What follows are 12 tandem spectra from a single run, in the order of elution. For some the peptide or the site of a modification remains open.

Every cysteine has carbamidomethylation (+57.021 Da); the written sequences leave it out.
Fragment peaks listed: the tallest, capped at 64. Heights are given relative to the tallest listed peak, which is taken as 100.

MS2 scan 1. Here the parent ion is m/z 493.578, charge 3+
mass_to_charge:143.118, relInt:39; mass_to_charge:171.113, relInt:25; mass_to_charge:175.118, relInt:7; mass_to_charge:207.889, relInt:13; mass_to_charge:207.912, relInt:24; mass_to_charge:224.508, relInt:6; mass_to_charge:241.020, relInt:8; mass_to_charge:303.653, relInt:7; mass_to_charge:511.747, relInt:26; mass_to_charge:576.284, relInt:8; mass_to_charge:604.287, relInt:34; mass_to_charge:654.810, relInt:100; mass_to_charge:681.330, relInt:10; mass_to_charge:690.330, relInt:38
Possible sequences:
1. VATGQSTTASDRER: 0.90
Chemical formula: C57H99N21O25; Share of listed intensity explained: 81%; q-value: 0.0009; Measured neutral mass: 1477.712 Da; Order not shown by the fragments: G4-Q5, S6-E13
Ions assigned: 654.810 (y12++); 143.118 (a2+); 690.330 (y13++); 604.287 (y11++); 511.747 (y9++); 171.113 (b2+); 681.330 (y13-H2O++); 175.118 (y1+)

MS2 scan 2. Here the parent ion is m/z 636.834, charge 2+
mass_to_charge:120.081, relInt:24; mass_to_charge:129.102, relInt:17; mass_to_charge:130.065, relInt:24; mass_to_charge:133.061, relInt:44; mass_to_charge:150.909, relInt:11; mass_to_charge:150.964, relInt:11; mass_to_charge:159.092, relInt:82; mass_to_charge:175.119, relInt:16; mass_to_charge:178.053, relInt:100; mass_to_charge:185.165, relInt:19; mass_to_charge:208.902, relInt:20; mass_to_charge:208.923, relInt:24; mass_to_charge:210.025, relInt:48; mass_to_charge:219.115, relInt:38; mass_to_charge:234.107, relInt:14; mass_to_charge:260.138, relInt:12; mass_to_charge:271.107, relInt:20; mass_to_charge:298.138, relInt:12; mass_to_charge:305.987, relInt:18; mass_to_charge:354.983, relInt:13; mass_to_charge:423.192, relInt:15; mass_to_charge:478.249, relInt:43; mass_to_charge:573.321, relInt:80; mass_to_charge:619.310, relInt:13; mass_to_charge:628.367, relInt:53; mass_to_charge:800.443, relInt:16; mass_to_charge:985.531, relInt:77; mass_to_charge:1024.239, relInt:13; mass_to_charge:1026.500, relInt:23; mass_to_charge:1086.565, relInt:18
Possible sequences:
1. WTGGAATPAEAIK: 0.90
Chemical formula: C57H89N15O18; Share of listed intensity explained: 31%; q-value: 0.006; Measured neutral mass: 1271.653 Da; Order not shown by the fragments: G3-A5, A6-T7, P8-K13
Ions assigned: 159.092 (immonium W); 985.531 (y11+); 628.367 (y6+); 1086.565 (y12+); 129.102 (y1-H2O+); 800.443 (y8+); 260.138 (a2+); 298.138 (internal PAE)

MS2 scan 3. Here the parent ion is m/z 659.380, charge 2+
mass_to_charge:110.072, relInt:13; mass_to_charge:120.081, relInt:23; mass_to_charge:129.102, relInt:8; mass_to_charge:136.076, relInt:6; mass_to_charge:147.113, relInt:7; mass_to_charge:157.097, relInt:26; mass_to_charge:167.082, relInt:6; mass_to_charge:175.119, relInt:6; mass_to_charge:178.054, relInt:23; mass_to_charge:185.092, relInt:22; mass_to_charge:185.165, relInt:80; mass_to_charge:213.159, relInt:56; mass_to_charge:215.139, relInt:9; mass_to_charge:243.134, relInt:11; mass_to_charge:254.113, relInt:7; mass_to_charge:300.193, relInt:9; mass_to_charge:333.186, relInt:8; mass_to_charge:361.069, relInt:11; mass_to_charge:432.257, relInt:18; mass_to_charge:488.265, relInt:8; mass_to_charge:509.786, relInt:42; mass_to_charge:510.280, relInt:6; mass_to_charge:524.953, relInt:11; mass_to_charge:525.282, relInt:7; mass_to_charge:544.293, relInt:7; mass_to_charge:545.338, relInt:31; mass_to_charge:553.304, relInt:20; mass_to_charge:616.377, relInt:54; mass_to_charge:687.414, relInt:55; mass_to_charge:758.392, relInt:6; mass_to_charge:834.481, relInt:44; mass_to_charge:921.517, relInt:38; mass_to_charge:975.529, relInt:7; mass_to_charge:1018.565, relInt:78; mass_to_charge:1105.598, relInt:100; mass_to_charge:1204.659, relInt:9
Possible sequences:
1. IVSPSFAALVASR: 0.99
Chemical formula: C60H100N16O17; Share of listed intensity explained: 84%; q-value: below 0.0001; Measured neutral mass: 1316.745 Da; Order not shown by the fragments: A11-S12
Ions assigned: 1105.598 (y11+); 185.165 (a2+); 1018.565 (y10+); 213.159 (b2+); 687.414 (y7+); 616.377 (y6+); 834.481 (y8+); 509.786 (y10++); 921.517 (y9+); 545.338 (y5+); 157.097 (internal SP-CO); 120.081 (immonium F); 185.092 (internal SP); 553.304 (y11++); 432.257 (y4+); 300.193 (b3+); 1204.659 (y12+); 333.186 (y3+); 544.293 (y11-H2O++); 175.119 (y1+); 167.082 (internal SP-H2O)

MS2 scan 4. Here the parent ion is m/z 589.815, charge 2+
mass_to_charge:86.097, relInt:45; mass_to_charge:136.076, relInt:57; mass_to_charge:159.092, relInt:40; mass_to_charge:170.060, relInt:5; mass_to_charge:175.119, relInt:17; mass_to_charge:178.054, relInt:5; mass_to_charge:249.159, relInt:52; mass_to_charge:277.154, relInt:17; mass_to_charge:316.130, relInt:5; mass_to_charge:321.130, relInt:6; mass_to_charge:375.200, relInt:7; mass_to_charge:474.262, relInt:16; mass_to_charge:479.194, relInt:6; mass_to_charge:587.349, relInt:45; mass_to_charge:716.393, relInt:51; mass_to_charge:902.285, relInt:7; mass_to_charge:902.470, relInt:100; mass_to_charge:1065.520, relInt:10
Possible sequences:
1. LYWELVAER: 0.99
Chemical formula: C56H83N13O15; Share of listed intensity explained: 95%; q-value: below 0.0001; Measured neutral mass: 1177.615 Da; Order not shown by the fragments: A7-E8
Ions assigned: 902.470 (y7+); 136.076 (immonium Y); 249.159 (a2+); 716.393 (y6+); 587.349 (y5+); 86.097 (immonium L/I); 159.092 (immonium W); 277.154 (b2+); 175.119 (y1+); 474.262 (y4+); 1065.520 (y8+); 375.200 (y3+); 479.194 (internal YWE); 316.130 (internal WE)

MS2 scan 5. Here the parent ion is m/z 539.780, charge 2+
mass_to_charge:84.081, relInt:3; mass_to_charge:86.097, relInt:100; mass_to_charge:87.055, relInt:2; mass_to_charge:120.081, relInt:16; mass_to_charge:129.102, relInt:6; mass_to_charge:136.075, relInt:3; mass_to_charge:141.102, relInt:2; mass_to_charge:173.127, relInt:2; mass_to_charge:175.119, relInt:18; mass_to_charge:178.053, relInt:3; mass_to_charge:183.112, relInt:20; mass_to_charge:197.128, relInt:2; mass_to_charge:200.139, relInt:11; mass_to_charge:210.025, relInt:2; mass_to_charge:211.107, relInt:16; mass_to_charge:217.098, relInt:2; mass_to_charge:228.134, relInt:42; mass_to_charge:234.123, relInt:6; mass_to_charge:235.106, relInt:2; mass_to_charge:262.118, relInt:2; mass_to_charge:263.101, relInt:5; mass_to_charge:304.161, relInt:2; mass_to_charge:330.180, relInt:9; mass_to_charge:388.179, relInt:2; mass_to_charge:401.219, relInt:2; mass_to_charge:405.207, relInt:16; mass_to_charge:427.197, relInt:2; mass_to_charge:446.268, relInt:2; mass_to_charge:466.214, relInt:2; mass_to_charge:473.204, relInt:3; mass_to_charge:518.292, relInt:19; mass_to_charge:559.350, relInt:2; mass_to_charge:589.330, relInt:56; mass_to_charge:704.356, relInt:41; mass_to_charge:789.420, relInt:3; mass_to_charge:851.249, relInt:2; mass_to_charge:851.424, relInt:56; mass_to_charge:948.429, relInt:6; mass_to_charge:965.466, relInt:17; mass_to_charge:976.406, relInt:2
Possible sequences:
1. LNFDALTER: 0.99
Chemical formula: C47H75N13O16; Share of listed intensity explained: 85%; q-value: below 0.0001; Measured neutral mass: 1077.545 Da; Order not shown by the fragments: none
Ions assigned: 86.097 (immonium L/I); 851.424 (y7+); 589.330 (y5+); 228.134 (b2+); 704.356 (y6+); 518.292 (y4+); 175.119 (y1+); 965.466 (y8+); 120.081 (immonium F); 211.107 (b2-NH3+); 405.207 (y3+); 200.139 (a2+); 234.123 (internal NF-CO); 263.101 (internal FD); 473.204 (b4-NH3+); 87.055 (immonium N); 262.118 (internal NF); 235.106 (internal FD-CO); 388.179 (y3-NH3+); 304.161 (y2+)

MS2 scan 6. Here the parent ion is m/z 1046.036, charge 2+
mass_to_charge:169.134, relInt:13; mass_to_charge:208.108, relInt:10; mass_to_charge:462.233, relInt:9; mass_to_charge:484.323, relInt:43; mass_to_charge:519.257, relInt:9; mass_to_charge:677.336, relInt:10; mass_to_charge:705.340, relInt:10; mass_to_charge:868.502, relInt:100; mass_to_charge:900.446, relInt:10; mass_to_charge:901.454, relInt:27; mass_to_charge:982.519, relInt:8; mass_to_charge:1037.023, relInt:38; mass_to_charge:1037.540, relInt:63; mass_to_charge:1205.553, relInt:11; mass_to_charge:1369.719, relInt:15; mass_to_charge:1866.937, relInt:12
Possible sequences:
1. QPPVGGWSEGLDPWTPVIR: 0.60
Measured neutral mass: 2090.057 Da
Ions assigned: 868.502 (y7+); 1037.540 (prec-NH3++); 484.323 (y4+); 1037.023 (prec-H2O++); 1369.719 (y12+); 1205.553 (b12-H2O+); 208.108 (b2-H2O+); 705.340 (b7-NH3+); 519.257 (b6-NH3+); 462.233 (b5-NH3+)

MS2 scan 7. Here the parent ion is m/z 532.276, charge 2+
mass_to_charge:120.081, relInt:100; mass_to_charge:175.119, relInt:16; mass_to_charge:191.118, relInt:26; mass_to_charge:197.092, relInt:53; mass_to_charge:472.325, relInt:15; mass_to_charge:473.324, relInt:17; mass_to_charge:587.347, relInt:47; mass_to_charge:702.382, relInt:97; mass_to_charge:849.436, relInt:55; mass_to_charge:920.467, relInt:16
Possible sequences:
1. [Acetyl]-TAFDDLLAR: 0.99
Chemical formula: C47H74N12O16; Share of listed intensity explained: 90%; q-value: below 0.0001; Measured neutral mass: 1062.537 Da; Order not shown by the fragments: L6-A8
Ions assigned: 120.081 (immonium F); 702.382 (y6+); 849.436 (y7+); 197.092 (b2-H2O+); 587.347 (y5+); 175.119 (y1+); 920.467 (y8+); 472.325 (y4+)

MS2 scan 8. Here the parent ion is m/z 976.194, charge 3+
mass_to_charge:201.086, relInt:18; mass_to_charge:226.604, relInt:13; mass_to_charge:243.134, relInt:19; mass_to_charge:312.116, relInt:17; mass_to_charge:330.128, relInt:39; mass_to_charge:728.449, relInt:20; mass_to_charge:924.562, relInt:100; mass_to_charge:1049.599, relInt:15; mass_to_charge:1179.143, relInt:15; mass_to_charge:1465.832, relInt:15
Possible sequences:
1. EAELEEEPTVVHVAGAVELPVVAQALAR: 0.60
Measured neutral mass: 2925.560 Da
Ions assigned: 924.562 (y9+); 330.128 (b3+); 728.449 (y7+); 243.134 (internal EL); 201.086 (b2+); 312.116 (b3-H2O+)

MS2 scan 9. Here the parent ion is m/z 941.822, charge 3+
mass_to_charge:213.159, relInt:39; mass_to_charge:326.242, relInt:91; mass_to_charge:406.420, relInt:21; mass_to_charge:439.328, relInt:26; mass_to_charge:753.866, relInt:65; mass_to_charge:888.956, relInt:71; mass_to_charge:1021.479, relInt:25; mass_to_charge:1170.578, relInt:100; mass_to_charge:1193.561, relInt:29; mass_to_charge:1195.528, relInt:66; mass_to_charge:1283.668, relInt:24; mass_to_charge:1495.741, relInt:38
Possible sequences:
1. IVLLLETGEESGSPDLPAYVEHLADR: 0.90
Chemical formula: C125H199N31O43; Share of listed intensity explained: 58%; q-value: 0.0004; Measured neutral mass: 2822.444 Da; Order not shown by the fragments: I1-V2, L5-T7, G8-S13, P14-D15, P17-R26
Ions assigned: 1170.578 (y10+); 326.242 (b3+); 213.159 (b2+); 1495.741 (y13+); 439.328 (b4+); 1021.479 (y19++); 1283.668 (y11+)

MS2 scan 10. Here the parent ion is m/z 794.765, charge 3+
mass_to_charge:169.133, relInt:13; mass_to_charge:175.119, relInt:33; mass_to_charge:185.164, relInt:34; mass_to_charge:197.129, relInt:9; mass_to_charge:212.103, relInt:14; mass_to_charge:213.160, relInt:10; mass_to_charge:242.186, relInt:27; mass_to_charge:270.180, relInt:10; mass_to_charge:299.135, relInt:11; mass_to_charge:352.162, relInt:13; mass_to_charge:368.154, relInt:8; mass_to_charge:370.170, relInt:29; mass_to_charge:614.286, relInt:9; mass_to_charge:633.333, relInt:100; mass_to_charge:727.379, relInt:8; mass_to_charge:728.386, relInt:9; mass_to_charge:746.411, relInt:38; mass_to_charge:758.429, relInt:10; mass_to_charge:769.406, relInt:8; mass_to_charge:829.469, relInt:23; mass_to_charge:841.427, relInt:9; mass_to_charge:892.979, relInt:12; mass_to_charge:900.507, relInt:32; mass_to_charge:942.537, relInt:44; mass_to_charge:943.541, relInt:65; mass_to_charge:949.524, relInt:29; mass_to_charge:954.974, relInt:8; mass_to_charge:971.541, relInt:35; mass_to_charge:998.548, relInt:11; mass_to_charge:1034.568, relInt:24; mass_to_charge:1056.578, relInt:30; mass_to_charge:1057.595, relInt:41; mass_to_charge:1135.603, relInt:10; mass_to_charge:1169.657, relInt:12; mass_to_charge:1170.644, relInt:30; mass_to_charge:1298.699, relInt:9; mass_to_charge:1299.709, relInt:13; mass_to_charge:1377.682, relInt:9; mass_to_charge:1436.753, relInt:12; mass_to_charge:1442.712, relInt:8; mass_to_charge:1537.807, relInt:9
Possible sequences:
1. SAGTAVLFVTHEINPVLPFVDR: 0.90
Chemical formula: C110H172N28O31; Share of listed intensity explained: 39%; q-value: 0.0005; Measured neutral mass: 2381.273 Da; Order not shown by the fragments: S1-H11, P18-D21
Ions assigned: 633.333 (y5+); 942.537 (y8+); 746.411 (y6+); 175.119 (y1+); 1056.578 (y9+); 370.170 (b5-H2O+); 1299.709 (y11+ iso1); 1169.657 (y10+); 299.135 (b4-H2O+); 1298.699 (y11+); 1537.807 (b15+); 769.406 (b15++); 368.154 (internal THE)

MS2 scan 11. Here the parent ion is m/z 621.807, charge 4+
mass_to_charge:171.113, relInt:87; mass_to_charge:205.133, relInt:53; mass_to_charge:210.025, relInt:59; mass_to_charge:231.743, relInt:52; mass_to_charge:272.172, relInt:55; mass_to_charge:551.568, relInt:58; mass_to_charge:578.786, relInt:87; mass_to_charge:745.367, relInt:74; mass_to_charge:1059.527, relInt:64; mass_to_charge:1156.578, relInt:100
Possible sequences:
1. VAIWGNHSATQYPSVQHAEFGGK: 0.60
Measured neutral mass: 2483.199 Da
Ions assigned: 1156.578 (y11+); 171.113 (b2+); 578.786 (y11++); 745.367 (y7+); 1059.527 (y10+)

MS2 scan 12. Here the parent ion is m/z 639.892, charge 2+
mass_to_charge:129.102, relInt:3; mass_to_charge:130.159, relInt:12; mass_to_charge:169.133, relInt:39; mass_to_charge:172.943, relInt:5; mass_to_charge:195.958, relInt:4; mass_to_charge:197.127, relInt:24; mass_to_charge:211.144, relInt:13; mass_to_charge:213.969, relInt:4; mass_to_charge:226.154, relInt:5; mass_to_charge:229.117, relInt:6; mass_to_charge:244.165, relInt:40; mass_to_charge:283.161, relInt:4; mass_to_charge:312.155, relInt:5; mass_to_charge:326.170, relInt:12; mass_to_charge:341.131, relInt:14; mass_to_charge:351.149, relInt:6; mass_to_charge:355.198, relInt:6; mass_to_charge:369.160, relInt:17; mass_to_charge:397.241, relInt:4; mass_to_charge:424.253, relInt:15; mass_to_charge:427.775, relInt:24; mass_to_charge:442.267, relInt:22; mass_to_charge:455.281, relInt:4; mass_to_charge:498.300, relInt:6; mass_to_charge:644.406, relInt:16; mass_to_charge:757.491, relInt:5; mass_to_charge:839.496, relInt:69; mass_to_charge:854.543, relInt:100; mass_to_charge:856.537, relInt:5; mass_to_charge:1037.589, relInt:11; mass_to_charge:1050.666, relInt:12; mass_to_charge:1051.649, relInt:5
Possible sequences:
1. IDPVPLATLLAR: 0.90
Chemical formula: C59H103N15O16; Share of listed intensity explained: 35%; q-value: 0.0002; Measured neutral mass: 1277.769 Da; Order not shown by the fragments: I1-D2, A7-R12
Ions assigned: 854.543 (y8+); 427.775 (y8++); 644.406 (y6+); 1050.666 (y10+); 326.170 (b3+); 229.117 (b2+); 757.491 (y7+); 312.155 (internal DPV)

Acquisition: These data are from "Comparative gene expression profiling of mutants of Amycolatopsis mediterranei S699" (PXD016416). The sample is from Amycolatopsis mediterranei S699. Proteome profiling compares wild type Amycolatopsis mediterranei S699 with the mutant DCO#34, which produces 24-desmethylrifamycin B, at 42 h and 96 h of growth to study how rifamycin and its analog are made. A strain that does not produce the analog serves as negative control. The sample: material: cells. The peptides result from digestion with trypsin. The mass spectrometer was Q Exactive.